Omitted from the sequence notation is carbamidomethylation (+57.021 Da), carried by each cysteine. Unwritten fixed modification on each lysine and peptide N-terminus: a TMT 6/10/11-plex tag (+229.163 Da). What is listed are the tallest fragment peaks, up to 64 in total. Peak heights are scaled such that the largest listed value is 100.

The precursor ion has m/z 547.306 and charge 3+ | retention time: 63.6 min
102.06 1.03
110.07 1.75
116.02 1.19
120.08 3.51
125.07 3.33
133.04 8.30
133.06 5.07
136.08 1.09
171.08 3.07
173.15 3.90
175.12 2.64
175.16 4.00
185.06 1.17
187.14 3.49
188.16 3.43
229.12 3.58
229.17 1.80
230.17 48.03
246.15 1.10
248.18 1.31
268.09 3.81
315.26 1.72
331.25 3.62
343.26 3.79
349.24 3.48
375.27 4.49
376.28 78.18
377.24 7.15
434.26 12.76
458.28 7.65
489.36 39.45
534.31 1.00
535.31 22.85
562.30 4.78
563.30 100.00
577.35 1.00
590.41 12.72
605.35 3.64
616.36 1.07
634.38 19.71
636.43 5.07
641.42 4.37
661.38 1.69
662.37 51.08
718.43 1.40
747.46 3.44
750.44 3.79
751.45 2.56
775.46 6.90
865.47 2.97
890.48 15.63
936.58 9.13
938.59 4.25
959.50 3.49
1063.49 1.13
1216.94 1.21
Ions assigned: 102.06 imm(E), 120.08 imm(F), 133.04 imm(C(cam)), 229.12 internal EV, 230.17 cleaved tag, 349.24 a1, 376.28 y1, 377.24 b1, 434.26 b2, 489.36 y2, 535.31 a3, 563.30 b3, 590.41 y3, 634.38 a4, 662.37 b4, 747.46 a5, 750.44 y4, 775.46 b5, 865.47 y5, 890.48 b6
Top candidate: FGEVLDCTIK 0.99
Elemental formula: C68[13C]8H124N14[15N]2O21S; Theoretical neutral mass: 1638.9057 Da; Bond coverage: 9 of 9; Source protein: Heterogeneous nuclear ribonucleoprotein D-like isoform X1 (hnrnpdl, A0AC58GJC7); Measured neutral mass: 1638.896 Da; Residues the ladder does not order: none

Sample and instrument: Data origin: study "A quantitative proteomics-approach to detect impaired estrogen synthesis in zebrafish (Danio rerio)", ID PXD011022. This sample is of Danio rerio origin. The peptides come from proteins digested with trypsin. Instrument for these spectra: Q Exactive.